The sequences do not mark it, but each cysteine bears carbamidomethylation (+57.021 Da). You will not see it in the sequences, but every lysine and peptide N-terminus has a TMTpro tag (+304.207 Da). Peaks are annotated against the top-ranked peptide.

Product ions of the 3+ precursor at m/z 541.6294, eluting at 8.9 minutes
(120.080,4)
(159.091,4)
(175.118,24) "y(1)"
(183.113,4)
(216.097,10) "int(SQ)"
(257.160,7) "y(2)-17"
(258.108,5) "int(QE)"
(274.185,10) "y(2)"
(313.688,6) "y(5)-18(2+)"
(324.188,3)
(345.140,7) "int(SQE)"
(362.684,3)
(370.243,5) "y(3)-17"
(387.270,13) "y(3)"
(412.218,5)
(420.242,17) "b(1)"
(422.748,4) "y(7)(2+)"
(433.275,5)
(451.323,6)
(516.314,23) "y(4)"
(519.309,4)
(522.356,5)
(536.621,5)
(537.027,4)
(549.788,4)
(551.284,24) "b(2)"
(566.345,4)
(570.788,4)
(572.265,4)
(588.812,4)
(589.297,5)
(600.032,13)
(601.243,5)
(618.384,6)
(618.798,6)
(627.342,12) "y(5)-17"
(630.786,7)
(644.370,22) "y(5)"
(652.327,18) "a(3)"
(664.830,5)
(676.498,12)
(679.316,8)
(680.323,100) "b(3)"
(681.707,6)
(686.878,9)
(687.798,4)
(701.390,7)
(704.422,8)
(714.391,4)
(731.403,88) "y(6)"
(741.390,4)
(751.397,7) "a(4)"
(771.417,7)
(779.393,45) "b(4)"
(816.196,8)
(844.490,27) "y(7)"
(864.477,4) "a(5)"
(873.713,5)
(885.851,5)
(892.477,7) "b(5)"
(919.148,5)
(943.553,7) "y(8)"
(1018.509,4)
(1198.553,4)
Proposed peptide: DMEVLSQEIVR (prob. 99%)
Modifications: only the fixed ones | Theoretical neutral mass: 1621.8670 Da | Explained intensity: 69% | Backbone bonds with an ion: 10 of 10 | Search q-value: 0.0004 | From protein: GRIP1-associated protein 1 (GRIPAP1, Q4V328) | Location: 812-822 | Organism: Homo sapiens | Observed mass: 1621.866 Da

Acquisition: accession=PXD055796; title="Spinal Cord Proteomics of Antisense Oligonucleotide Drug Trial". The origin of the sample is Homo sapiens. Sample conditions: run type: fraction series; material: spinal cord tissue; extract: high-pH reversed-phase peptide fraction; fraction: 58. The protein sample was treated with trypsin for digestion. Instrument and fragmentation method: Orbitrap Astral, HCD.